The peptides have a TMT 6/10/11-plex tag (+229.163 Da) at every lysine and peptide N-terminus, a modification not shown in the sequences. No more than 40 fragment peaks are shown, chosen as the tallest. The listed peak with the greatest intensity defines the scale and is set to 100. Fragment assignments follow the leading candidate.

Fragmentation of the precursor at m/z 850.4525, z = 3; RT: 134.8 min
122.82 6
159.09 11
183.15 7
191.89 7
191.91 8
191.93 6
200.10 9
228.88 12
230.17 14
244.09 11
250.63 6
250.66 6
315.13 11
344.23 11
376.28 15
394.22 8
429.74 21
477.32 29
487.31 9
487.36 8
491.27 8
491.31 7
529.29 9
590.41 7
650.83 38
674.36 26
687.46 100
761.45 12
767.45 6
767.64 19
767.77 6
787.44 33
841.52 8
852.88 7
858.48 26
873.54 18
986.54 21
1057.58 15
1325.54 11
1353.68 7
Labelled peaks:
687.46	y4
787.44	b5
477.32	y2
674.36	b4
858.48	b6
986.54	b7
873.54	y5
376.28	y1
1057.58	b8
230.17	tag ion
159.09	imm(W)
344.23	y4^2
315.13	ANE internal
244.09	NE internal
200.10	AQ internal
1353.68	b11-18
590.41	y3
Likeliest peptide: SDIEIAQANEASSMWPITK
Match confidence: high
Modified residues: only the fixed ones
Molecular formula: C106[13C]8H183N25[15N]2O36S
Calculated mass: 2548.3249 Da
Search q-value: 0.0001
From protein: Formate--tetrahydrofolate ligase (fhs, A0AAP8J335)
Position in protein: 2-20
Taxon: Lacticaseibacillus rhamnosus
Neutral mass: 2548.336 Da
Stretches of unproven order: S1-E4, N9-M14

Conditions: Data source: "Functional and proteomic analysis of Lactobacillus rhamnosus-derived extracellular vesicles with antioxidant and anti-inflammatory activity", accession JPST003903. The sample derives from Lacticaseibacillus rhamnosus. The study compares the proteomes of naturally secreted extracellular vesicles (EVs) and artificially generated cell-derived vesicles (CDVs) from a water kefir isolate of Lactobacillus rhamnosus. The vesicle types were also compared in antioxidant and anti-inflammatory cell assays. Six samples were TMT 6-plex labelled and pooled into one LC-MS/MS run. Recorded for this sample: strain: BS-Pro-8 (KCTC 15876BP); material: bacterial vesicles (extracellular vesicles and cell-derived vesicles, pooled); method: TMT 6-plex, nano-LC C18, Orbitrap Exploris 480; tmt channels: extracellular vesicles and cell-derived vesicles. Digestion: trypsin. MS2 fragmentation method: HCD.